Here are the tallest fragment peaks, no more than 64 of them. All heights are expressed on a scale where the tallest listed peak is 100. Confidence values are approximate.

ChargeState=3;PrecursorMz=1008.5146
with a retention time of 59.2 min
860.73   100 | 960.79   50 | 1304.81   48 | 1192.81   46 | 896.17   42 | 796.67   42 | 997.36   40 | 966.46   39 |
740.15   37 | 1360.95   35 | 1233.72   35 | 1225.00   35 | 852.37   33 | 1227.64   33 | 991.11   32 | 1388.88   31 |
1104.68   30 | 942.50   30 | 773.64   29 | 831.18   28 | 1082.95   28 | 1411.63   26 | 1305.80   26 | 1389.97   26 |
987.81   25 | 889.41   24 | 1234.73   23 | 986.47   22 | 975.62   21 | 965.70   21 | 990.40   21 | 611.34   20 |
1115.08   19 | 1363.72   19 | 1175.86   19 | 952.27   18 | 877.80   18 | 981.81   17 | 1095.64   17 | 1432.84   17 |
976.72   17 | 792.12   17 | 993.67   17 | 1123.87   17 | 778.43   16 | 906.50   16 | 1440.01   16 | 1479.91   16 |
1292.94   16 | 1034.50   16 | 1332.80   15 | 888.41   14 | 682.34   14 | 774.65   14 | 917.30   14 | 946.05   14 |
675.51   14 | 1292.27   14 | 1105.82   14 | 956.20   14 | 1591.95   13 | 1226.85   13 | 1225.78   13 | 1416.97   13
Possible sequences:
1. KALQEAHQQTLDDLQAEEDK(+57.02)VNTLTK (45%)
2. KALQEAHQQTLDDLQAEED(+57.02)KVNTLTK (35%)
3. KALQEAHQQTLDDLQAEE(+57.02)DKVNTLTK (5%)
Matched peaks (first sequence): {"y7 or b15(2+)": 860.73, "b17(2+)": 960.79, "y11": 1304.81, "b16(2+)": 896.17, "b14(2+)": 796.67, "b13(2+)": 740.15, "y10": 1233.72, "b21(2+)": 1225.00, "y21(2+)": 1227.64, "b24(2+)": 1388.88, "y9": 1104.68, "y24(3+)": 942.50, "y13(2+)": 773.64, "y14(2+)": 831.18, "b19(2+)": 1082.95, "y11 isotope": 1305.80, "y10 isotope": 1234.73, "y8": 975.62, "b12": 1363.72, "y12": 1432.84, "y8 isotope": 976.72, "y19(2+)": 1123.87, "b7": 778.43, "b8": 906.50, "b9": 1034.50, "y15(2+) or b8-H2O": 888.41, "y6": 675.51, "y22(2+)": 1292.27, "y9 isotope": 1105.82, "b14": 1591.95}

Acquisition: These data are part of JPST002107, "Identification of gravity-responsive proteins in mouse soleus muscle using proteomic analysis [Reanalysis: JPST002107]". The biological source of the sample is Mus musculus. Experimental condition: strain: C57BL/6J; material: soleus muscle; treatment: hindlimb unloading. Digested with trypsin. Data acquired on LTQ Orbitrap Elite. Fragments were measured at unit resolution, so match them within 0.5 m/z.